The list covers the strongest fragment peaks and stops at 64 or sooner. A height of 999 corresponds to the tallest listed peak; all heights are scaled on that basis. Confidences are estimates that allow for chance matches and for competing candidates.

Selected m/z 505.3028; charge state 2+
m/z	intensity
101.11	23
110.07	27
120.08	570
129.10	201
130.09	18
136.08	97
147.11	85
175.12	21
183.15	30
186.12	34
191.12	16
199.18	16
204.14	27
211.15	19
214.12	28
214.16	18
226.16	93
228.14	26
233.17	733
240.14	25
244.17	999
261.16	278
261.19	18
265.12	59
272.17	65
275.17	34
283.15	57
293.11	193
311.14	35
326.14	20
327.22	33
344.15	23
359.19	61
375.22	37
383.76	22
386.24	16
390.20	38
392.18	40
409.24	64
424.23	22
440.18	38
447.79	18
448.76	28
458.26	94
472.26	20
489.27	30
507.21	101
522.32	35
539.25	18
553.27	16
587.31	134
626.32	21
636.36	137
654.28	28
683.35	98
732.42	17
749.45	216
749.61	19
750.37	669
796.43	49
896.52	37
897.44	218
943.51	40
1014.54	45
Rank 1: LFLNIHPR 99%
Chemical formula: C48H76N14O10; Calculated mass: 1008.5869 Da; Precursor error: +4.1 ppm; Bond coverage: 7 of 7; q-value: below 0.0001
Fragment annotation: 233.17 -> a2, 120.08 -> immonium F, 261.16 -> b2, 749.45 -> y6, 636.36 -> y5, 272.17 -> y2, 409.24 -> y3, 375.22 -> y6²⁺, 896.52 -> y7, 522.32 -> y4, 448.76 -> y7²⁺, 110.07 -> immonium H, 175.12 -> y1, 732.42 -> y6-NH3
Likely also present: LFYEVDPK [z=2] - 147.11 -> y1, 244.17 -> y2, 359.19 -> y3, 424.23 -> b3, 458.26 -> y4, 553.27 -> b4, 587.31 -> y5, 750.37 -> y6, 897.44 -> y7

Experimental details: The study covers Nitratidesulfovibrio vulgaris str. Hildenborough and Methanococcus maripaludis S2. The sample: material: whole cells; medium: CCMA medium, anaerobic, 37 °C; time: stationary phase. Digestion: trypsin. The spectra come from Orbitrap Exploris 480, and fragmentation was by HCD.